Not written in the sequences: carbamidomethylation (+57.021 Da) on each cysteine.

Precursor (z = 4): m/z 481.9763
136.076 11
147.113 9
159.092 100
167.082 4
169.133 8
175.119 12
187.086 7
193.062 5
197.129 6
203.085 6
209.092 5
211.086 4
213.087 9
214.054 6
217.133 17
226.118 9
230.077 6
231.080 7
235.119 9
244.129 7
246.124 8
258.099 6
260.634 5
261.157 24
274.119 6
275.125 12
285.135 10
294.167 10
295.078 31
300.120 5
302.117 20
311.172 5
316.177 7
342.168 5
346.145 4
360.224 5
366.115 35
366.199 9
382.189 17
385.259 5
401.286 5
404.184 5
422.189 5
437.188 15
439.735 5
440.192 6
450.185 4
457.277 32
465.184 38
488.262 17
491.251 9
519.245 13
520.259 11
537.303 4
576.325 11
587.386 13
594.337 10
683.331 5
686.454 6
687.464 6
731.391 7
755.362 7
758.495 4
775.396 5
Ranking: {"M[Oxidation]M[Oxidation]AVPDSWPFHHPVNK": 0.99}
Formula: C87H125N23O23S2
Calculated mass: 1923.8760 Da
Mass error: +0.0 ppm
Bonds covered: 11 of 15
Observed mass: 1923.876 Da
Order not fixed by the main ion series: P5-W8
Peak identities:
- immonium W, 159.092
- b4, 465.184
- b3, 366.115
- y4, 457.277
- b2, 295.078
- y2, 261.157
- b3-CH4SO, 302.117
- int PFH, 382.189
- y8²⁺, 488.262
- a4, 437.188
- int PFHH, 519.245
- int HH, 275.125
- y5, 594.337
- int FH, 285.135
- y6²⁺, 366.199
- int PD, 213.087
- y1, 147.113
- int HP, 235.119
- int SW-CO, 246.124
- int VP-CO, 169.133
- y2-NH3, 244.129
- b2-CH4SO, 231.080
- y6, 731.391
- int VP, 197.129
- int SW, 274.119
- y3, 360.224
- int PVN, 311.172
- y7²⁺, 439.735
- int PDS, 300.120

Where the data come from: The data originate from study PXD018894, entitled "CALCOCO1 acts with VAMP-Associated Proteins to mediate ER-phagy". The sample originates from Homo sapiens. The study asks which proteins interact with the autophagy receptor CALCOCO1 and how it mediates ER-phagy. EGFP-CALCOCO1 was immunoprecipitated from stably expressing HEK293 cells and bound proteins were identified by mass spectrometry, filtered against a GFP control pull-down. Sample conditions: strain: Flp-In T-REx HEK293; material: cell lysate; genotype: stable expression of EGFP-CALCOCO1; treatment: bait: EGFP-CALCOCO1; extract: GFP immunoprecipitate. Protein cleavage by trypsin. Mass spectrometer: Q Exactive. Fragmentation method: HCD.